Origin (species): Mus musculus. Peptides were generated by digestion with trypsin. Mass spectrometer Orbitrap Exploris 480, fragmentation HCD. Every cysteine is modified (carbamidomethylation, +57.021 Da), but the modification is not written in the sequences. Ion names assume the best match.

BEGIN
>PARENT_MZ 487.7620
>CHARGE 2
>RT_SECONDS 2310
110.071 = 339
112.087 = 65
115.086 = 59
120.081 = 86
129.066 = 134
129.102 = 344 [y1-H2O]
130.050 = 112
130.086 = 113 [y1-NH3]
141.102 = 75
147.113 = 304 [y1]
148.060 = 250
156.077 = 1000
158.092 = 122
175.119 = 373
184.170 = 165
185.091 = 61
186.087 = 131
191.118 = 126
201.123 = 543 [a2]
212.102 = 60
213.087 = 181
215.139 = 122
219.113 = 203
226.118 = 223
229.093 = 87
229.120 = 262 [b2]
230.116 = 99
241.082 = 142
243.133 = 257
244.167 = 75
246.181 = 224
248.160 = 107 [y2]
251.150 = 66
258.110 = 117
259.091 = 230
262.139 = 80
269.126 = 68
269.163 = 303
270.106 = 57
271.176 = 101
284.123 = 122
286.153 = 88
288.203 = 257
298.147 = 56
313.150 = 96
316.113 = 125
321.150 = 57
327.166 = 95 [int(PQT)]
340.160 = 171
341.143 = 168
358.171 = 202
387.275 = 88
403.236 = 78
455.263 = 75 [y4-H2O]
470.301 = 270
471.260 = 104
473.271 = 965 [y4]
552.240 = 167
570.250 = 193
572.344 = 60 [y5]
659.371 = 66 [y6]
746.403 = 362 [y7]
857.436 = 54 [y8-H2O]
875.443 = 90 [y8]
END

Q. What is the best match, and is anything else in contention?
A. {"VESSVPQTK": 0.99}

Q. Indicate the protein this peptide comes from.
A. Myeloid differentiation primary response protein MyD88 (Myd88, P22366), residues 134 to 142.